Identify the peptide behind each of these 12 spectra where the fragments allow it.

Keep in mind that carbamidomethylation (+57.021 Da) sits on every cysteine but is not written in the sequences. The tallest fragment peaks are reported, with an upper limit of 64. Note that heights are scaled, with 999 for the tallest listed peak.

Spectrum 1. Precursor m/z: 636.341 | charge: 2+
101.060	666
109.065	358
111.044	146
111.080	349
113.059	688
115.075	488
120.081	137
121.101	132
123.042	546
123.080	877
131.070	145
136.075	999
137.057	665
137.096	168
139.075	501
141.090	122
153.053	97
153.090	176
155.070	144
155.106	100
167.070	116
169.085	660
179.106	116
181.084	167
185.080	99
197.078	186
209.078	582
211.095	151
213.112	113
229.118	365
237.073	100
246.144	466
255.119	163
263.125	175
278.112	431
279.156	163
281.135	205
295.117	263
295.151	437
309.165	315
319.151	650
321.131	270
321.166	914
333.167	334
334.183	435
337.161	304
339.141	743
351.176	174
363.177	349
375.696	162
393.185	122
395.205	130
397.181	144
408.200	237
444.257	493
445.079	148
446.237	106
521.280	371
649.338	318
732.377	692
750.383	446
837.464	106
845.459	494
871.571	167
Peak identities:
Imm-Y 136.075
b6-H2O 732.377
b7-H2O 845.459
y2 246.144
b6 750.383
b4 521.280
y2-NH3 229.118
b5 649.338
b2 295.117
b3 408.200
b6^2 375.696
Suggested sequence: (+43.01)-HNLLQTLYNI
Confidence in the match: 0.85
Alternatives: anything else (prob. 0.15)

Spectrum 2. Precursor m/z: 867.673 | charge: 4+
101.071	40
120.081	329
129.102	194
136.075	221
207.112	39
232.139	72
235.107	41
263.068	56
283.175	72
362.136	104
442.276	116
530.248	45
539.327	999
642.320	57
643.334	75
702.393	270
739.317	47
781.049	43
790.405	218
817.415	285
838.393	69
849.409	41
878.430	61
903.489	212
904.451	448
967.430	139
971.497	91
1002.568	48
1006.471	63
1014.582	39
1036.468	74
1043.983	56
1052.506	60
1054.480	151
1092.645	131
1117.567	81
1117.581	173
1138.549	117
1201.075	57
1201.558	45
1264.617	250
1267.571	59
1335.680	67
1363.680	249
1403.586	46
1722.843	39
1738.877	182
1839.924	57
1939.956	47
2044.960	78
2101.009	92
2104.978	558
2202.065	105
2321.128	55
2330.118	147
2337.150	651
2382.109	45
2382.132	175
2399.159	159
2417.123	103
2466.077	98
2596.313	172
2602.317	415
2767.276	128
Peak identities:
y5 539.327
y18 2104.978
y8 904.451
Imm-F 120.081
y7 817.415
y6 702.393
b12 1264.617
b13 1363.680
Imm-Y 136.075
b8 790.405
b9 903.489
b11 1117.581
b22-H2O 2399.159
b21 2330.118
y16-NH3^2 967.430
y10 1138.549
y4 442.276
internal VDM(+15.99) 362.136
b22 2417.123
y21 2466.077
b18^2 971.497
y2 232.139
y11 1267.571
internal DM(+15.99) 263.068
y18-H2O^2 1043.983
b10 1002.568
internal SF 235.107
internal SF-CO 207.112
Suggested sequence: FLKSGDAAIVDM(+15.99)VPGK(+68.03)PMCVESFSDYPPLGR
Confidence in the match: 0.85
Alternatives: anything else (prob. 0.15)

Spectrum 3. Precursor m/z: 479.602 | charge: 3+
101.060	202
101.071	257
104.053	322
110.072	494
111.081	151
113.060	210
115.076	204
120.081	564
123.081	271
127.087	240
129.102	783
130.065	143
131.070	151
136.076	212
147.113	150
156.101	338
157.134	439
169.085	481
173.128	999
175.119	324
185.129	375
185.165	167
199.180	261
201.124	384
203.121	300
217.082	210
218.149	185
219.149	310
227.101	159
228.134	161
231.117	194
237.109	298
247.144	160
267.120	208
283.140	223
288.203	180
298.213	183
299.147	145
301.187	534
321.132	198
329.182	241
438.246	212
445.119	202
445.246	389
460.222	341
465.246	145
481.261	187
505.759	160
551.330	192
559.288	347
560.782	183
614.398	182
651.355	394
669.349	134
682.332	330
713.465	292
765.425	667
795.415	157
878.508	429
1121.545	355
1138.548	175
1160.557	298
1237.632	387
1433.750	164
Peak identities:
a1 173.128
y1-H2O 129.102
y7 765.425
y3 301.187
Imm-H 110.072
y8 878.508
b4 559.288
b3 460.222
Imm-M 104.053
Imm-Q 101.071
b2 329.182
y4 438.246
y5 551.330
y1 147.113
internal DVLH 465.246
Suggested sequence: K(+72.02)QMVIDVLHPGK
Confidence in the match: 0.75
Alternatives: anything else (prob. 0.25)

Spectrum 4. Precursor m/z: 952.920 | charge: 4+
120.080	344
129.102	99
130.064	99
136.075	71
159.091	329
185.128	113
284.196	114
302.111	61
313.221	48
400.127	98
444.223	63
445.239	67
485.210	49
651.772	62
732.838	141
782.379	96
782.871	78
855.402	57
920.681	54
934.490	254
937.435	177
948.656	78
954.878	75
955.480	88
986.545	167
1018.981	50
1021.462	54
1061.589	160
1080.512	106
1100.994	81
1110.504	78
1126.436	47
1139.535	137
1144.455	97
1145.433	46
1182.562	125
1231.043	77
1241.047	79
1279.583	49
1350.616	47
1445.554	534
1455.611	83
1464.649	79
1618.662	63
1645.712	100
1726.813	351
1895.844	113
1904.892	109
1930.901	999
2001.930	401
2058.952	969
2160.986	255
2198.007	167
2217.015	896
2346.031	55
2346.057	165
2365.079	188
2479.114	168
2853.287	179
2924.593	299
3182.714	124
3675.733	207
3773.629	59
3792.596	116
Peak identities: none made
Suggested sequence: unassigned

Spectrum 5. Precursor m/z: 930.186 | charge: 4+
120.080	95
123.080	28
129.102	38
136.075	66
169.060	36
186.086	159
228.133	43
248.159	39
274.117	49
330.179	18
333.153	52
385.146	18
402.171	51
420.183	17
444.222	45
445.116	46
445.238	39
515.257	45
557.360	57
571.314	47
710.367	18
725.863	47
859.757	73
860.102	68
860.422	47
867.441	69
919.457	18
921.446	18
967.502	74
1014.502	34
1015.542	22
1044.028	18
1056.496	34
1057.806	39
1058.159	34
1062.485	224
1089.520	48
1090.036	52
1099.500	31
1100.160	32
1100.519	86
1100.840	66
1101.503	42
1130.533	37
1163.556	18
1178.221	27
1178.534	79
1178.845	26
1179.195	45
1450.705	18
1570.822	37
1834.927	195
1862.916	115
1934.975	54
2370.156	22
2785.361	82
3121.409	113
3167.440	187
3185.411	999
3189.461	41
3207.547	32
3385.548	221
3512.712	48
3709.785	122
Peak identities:
y26 3185.411
y26^3 1062.485
y28 3385.548
y16 1834.927
y26-H2O 3167.440
b2 186.086
Imm-F 120.080
y17^2 967.502
y15^2 867.441
Imm-Y 136.075
y5 557.360
b3 333.153
b4-H2O 402.171
b5-H2O 515.257
internal FSLP 445.238
y2 248.159
y1-H2O 129.102
y14 1570.822
b2-NH3 169.060
b4 420.183
Suggested sequence: ANFSLPEK(+68.03)CDYM(+15.99)DEVTYGELEKEEAQPIVTK
Confidence in the match: 0.35
Alternatives: anything else (prob. 0.65)

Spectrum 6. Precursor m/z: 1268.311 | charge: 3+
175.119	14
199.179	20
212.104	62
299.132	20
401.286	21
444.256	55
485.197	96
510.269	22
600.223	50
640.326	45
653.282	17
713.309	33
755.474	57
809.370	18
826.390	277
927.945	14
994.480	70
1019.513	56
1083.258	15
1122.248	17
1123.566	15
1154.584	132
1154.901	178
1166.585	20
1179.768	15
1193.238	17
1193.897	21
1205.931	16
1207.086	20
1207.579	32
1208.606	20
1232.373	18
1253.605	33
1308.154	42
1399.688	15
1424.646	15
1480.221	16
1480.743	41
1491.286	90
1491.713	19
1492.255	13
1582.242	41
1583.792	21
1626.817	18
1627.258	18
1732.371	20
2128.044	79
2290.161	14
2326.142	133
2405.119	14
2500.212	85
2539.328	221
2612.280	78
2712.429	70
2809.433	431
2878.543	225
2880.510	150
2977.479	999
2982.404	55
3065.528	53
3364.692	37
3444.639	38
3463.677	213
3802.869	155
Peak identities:
y27 2977.479
y25 2809.433
b8 826.390
y26 2880.510
y20 2326.142
y20-H2O^2 1154.584
internal PNSGE 485.197
y22 2500.212
y18 2128.044
y24 2712.429
b10 994.480
internal PN 212.104
y6 755.474
y8 1019.513
b6 640.326
y27-NH3^2 1480.743
y32-NH3 3444.639
y31 3364.692
y10 1253.605
y21^2 13C 1207.579
y8^2 510.269
y3 401.286
internal PNS 299.132
a2 199.179
y9 1166.585
y21^2 1207.086
b8-NH3 809.370
y1 175.119
b23 2290.161
Suggested sequence: ILDPNSGEPAPVLSSPTPTDLSTFLSFPS(+79.97)PEKLLR
Confidence in the match: 0.98

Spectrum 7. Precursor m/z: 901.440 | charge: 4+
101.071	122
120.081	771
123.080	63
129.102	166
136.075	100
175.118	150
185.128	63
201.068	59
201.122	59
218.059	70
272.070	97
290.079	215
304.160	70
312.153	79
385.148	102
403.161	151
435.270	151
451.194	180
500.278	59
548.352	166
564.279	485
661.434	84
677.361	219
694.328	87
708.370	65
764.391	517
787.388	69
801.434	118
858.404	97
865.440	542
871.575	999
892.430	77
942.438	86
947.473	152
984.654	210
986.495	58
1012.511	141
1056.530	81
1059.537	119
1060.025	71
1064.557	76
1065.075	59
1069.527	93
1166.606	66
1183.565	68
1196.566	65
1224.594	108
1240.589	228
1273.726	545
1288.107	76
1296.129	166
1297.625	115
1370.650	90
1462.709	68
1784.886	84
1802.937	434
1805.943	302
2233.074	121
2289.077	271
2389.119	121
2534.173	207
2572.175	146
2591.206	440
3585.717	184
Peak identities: none made
Suggested sequence: no reliable match

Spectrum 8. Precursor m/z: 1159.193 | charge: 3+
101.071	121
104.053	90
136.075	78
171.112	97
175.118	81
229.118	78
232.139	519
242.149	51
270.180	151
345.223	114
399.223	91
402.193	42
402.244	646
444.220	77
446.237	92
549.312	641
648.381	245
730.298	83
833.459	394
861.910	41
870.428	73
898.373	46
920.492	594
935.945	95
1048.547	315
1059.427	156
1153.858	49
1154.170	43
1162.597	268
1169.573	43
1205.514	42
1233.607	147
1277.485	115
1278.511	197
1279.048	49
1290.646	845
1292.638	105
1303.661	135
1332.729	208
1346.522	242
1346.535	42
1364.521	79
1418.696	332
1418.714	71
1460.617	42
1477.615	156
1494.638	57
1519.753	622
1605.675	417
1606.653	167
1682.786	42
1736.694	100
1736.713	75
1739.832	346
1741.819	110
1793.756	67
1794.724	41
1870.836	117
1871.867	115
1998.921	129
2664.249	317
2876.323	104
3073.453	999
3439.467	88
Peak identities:
y13 1290.646
y4 402.244
y5 549.312
y15 1519.753
y9 920.492
y2 232.139
b14 1605.675
y8 833.459
y17 1739.832
y10 1048.547
y11 1162.597
y6 648.381
b9 1059.427
b13 1477.615
y12 1233.607
y19 1998.921
Imm-Q 101.071
b11 1277.485
y3 345.223
b2 171.112
y18^2 935.945
Imm-M 104.053
b13-H2O^2 730.298
y1 175.118
b12 1364.521
Imm-Y 136.075
b15 1736.713
y17^2 870.428
y14 1418.714
b16 1793.756
internal LQ 242.149
b13-NH3 1460.617
y16 1682.786
b22-H2O^2 1205.514
b12-H2O 1346.535
y17-NH3^2 861.910
Suggested sequence: LGTDK(+68.03)CDNSSMSLQMGYTQGANQSGQVFGLGR
Confidence in the match: 0.60
Alternatives: anything else (prob. 0.40)

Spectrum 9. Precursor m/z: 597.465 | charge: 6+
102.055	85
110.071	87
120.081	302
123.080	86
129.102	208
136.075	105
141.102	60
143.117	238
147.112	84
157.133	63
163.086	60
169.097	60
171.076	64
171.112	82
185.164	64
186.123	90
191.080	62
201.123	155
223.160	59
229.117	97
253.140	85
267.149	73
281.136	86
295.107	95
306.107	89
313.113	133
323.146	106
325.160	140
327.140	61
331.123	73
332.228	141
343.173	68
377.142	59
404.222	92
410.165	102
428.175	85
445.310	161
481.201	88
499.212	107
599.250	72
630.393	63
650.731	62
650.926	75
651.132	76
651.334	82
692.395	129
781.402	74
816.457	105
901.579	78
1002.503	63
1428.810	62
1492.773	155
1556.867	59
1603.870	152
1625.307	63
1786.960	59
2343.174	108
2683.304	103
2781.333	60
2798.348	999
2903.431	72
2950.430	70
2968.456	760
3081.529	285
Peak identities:
y23 2798.348
y25 2968.456
y26 3081.529
internal LG-CO 143.117
y1-H2O 129.102
y4 445.310
internal ID-CO 201.123
y3 332.228
b3-H2O 313.113
b5 499.212
Imm-Y 136.075
y22 2683.304
b4-H2O 410.165
internal ID 229.117
internal GK 186.123
b5-H2O 481.201
Imm-H 110.071
a1 102.055
b4 428.175
y1 147.112
internal LG 171.112
b3 331.123
y25-H2O 2950.430
y28^2 1625.307
y12 1428.810
y23-NH3 2781.333
internal PA 169.097
internal PA-CO 141.102
y4^2 223.160
y13 1556.867
Suggested sequence: ESNPALGIDCLHK(+68.03)GSNDM(+15.99)QYQHVIETLIGKK
Confidence in the match: 0.30
Alternatives: anything else (prob. 0.70)

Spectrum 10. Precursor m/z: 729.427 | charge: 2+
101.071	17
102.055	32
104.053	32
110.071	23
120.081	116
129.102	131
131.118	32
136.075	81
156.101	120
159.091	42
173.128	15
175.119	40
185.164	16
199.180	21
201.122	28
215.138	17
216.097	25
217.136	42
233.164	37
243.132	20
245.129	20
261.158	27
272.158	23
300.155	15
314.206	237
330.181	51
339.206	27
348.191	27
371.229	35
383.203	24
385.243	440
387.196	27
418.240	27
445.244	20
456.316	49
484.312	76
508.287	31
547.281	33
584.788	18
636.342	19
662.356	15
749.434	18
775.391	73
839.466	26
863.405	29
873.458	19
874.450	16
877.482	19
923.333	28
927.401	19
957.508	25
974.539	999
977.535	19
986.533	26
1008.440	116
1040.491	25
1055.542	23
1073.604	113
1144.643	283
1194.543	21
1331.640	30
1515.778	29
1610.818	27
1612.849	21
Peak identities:
y8 974.539
b3 385.243
y10 1144.643
b2 314.206
y9 1073.604
Imm-Y 136.075
b4 484.312
a4 456.316
y1 175.119
internal K(+72.02)AV 371.229
y4 508.287
y8-NH3 957.508
internal K(+72.02)A 272.158
y5 636.342
y7 877.482
y6 749.434
Imm-Q 101.071
Suggested sequence: IK(+72.02)AVPQLQGYLR
Confidence in the match: 0.75
Alternatives: anything else (prob. 0.25)

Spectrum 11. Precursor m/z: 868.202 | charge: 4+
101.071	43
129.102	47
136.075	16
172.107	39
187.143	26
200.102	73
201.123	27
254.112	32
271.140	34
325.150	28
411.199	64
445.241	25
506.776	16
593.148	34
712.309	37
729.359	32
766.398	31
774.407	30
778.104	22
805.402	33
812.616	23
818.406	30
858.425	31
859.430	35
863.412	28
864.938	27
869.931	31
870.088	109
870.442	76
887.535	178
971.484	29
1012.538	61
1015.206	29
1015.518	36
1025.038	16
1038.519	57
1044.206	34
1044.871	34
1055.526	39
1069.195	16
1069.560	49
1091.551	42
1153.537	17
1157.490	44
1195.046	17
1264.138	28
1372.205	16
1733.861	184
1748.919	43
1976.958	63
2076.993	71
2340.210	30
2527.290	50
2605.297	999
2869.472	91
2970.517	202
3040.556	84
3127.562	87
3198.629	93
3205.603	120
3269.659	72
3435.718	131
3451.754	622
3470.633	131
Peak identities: none made
Suggested sequence: not identified

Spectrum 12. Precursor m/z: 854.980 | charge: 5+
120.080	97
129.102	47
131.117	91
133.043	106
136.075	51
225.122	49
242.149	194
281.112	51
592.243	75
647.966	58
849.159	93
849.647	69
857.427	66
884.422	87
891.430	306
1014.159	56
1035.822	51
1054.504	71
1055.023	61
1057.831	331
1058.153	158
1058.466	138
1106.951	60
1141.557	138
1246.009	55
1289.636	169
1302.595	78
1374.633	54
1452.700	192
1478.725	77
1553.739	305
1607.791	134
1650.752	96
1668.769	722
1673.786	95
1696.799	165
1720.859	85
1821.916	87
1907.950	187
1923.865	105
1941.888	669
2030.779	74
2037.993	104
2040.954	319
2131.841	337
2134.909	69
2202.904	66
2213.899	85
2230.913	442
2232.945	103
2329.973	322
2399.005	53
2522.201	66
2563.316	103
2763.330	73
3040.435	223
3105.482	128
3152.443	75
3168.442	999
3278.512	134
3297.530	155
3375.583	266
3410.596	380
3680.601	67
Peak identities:
y13 1668.769
y15 1941.888
b19 2230.913
b18 2131.841
b20 2329.973
y16 2040.954
y14^2 891.430
y12 1553.739
y11 1452.700
y10 1289.636
Imm-C(cam) 133.043
y15-H2O 1923.865
Imm-F 120.080
y13-H2O 1650.752
b19-NH3 2213.899
b5 592.243
b17 2030.779
a19 2202.904
b19-H2O^2 1106.951
y15^3 647.966
Imm-Y 136.075
Suggested sequence: AKS(+79.97)PQPPVEEEDEHFDDTVVCLDTYNCDLHFKISR
Confidence in the match: 0.55
Alternatives: anything else (prob. 0.45)

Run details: Species in the dataset: Homo sapiens and Mus musculus. Polysome or detergent-resistant aggregate proteins precipitated with methanol-chloroform, reduced, alkylated and trypsin digested in urea. Peptides were separated by nanoLC on a C18 EASY-Spray column and analysed by data-dependent MS/MS on a Q Exactive Plus or Orbitrap Elite. Enzyme used for proteolysis: trypsin. Where isotope peaks gave a fragment's charge, it was converted to its singly charged m/z.